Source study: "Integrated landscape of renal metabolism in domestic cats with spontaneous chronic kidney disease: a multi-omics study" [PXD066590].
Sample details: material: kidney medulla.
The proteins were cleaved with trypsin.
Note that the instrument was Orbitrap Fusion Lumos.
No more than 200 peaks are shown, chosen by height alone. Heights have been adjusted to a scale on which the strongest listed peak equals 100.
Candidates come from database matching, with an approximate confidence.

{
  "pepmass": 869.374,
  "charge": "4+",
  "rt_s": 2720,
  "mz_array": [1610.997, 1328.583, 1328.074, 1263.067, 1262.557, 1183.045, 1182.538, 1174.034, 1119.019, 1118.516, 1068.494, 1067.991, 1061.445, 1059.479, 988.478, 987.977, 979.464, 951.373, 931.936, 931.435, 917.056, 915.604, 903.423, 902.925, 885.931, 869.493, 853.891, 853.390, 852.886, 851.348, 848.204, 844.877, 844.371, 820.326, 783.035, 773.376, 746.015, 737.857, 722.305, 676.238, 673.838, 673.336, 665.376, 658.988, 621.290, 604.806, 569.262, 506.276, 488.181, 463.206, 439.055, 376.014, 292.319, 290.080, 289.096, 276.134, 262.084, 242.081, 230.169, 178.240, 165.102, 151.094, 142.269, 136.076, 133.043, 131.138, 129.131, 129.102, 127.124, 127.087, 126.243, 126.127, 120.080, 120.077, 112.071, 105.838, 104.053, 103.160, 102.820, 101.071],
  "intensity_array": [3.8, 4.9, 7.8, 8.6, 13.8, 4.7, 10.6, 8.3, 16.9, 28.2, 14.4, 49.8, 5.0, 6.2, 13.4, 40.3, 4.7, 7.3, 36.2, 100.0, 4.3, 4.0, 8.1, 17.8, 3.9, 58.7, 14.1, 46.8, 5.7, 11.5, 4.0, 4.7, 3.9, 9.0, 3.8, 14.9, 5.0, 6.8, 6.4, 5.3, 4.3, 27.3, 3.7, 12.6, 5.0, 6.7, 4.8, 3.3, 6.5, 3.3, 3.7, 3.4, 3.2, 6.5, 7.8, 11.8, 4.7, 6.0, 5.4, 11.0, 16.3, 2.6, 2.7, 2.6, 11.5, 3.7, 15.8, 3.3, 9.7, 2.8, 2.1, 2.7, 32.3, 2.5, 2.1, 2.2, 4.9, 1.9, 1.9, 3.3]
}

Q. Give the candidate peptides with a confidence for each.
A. FQGPTC[+57.0215]EMC[+57.0215]QTC[+57.0215]LGVC[+57.0215]AEHK[+229.1629]EC[+57.0215]VQC[+57.0215]R
Confidence in the match: secure
Not ruled out: none close

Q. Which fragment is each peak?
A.
101.071: immonium Q
104.053: immonium M
120.080: immonium F
126.127: reporter ion
127.124: reporter ion
129.131: reporter ion
131.138: reporter ion
133.043: immonium C(cam)
230.169: tag ion
262.084: internal-TC[+57.0215]
276.134: b2+
289.096: internal-C[+57.0215]Q
290.080: internal-C[+57.0215]E
463.206: y3+
488.181: internal-PTC[+57.0215]E
569.262: y11+++
604.806: y7++
621.290: y13+++
658.988: y14+++
673.336: y8++
673.838: y8++ 13C
722.305: y5+
737.857: y9++
746.015: y16+++
773.376: y10++
820.326: b7+
844.877: y11-NH3++
851.348: y6+
853.390: y11++
853.891: y11++ 13C
902.925: y12++
903.423: y12++ 13C
931.435: y13++
931.936: y13++ 13C
951.373: b8+
979.464: y14-NH3++
987.977: y14++
988.478: y14++ 13C
1059.479: y15-NH3++
1067.991: y15++
1068.494: y15++ 13C
1118.516: y16++
1119.019: y16++ 13C
1174.034: y17-NH3++
1182.538: y17++
1183.045: y17++ 13C
1262.557: y18++
1263.067: y18++ 13C
1328.074: y19++
1328.583: y19++ 13C

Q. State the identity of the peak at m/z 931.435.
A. Ion: y13++. m/z: 931.435. Corresponds to the last 13 residues (GVCAEHKECVQCR), charge 2+.

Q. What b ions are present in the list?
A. b2, b7 and b8.

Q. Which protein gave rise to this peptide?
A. Integrin beta-1 (ITGB1, P53713), residues 625 to 650.

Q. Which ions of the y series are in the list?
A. y3, y5, y6, y7, y8, y9, y10, y11, y12, y13, y14, y15, y16, y17, y18 and y19.